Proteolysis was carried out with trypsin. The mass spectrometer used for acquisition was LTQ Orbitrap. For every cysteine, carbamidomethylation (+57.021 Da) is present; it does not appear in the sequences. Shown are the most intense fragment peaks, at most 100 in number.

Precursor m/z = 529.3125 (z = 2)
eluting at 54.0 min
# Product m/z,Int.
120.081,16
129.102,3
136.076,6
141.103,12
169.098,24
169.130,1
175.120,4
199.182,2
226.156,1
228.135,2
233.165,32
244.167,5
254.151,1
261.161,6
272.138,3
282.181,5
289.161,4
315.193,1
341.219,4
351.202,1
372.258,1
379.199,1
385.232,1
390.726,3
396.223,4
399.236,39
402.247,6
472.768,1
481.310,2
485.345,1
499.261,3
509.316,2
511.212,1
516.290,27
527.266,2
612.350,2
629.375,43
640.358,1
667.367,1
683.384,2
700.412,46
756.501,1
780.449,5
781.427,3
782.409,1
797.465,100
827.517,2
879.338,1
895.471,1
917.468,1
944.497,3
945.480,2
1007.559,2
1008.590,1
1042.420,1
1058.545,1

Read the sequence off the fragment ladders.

The precursor sits at m/z 529.3125 with charge 2+, so the neutral mass is 1056.610 Da.

For the y series, read from the C-terminus and start from water plus a proton (19.018):
y1 175.120: +156.102 = R
y2 289.161: +114.041 = N
y3 402.247: +113.086 = L/I
y4 516.290: +114.043 = N
y5 629.375: +113.085 = L/I
y6 700.412: +71.037 = A
y7 797.465: +97.053 = P
Last y ion to MH+: 260.15 = a gap, perhaps F + L/I

So far the sequence reads (260.15 Da)PALNLNR, with masses in place of the unread parts. Read L as L or I.

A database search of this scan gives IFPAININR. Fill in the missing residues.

The gap of 260.15 is IF, calculated 260.152.
Its calculated mass is 1056.608 Da, and the precursor gives 1056.610.

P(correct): 0.99
Explained peaks: [(797.465, "y7"), (700.412, "y6"), (629.375, "y5"), (399.236, "y7(2+)"), (233.165, "a2"), (516.290, "y4"), (169.098, "int(PA)"), (120.081, "imm F"), (141.103, "int(PA-CO)"), (261.161, "b2"), (402.247, "y3"), (282.181, "int(PAI)"), (175.120, "y1"), (396.223, "int(PAIN)"), (289.161, "y2"), (341.219, "int(INI)"), (499.261, "y4-NH3"), (272.138, "y2-NH3"), (390.726, "y7-NH3(2+)"), (228.135, "int(IN)"), (683.384, "y6-NH3"), (612.350, "y5-NH3"), (472.768, "y8(2+)"), (315.193, "y5(2+)")]